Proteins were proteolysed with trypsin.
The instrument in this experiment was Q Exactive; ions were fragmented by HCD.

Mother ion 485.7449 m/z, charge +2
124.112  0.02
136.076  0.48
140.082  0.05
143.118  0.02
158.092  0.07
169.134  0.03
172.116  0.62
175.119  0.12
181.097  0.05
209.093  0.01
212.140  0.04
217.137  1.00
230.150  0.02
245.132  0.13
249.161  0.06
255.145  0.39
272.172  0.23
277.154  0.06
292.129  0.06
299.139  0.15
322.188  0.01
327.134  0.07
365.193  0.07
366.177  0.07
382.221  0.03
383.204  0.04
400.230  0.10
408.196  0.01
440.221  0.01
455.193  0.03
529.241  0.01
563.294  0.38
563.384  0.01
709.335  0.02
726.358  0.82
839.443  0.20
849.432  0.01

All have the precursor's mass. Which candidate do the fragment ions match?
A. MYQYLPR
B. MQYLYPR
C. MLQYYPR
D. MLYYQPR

Best fit: D

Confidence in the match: 99%
Interpreted peaks:
175.119	y1 +R
272.172	y2 +P
400.230	y3 +Q
563.294	y4 +Y
726.358	y5 +Y
839.443	y6 +L
245.132	b2 +ML
408.196	b3 +Y
158.092	y1-NH3
255.145	y2-NH3
382.221	y3-H2O
383.204	y3-NH3
709.335	y5-NH3
217.137	a2
249.161	int(LY-CO)
277.154	int(LY)
292.129	int(YQ)
299.139	int(YY-CO)
327.134	int(YY)
440.221	int(LYY)
455.193	int(YYQ)
136.076	imm Y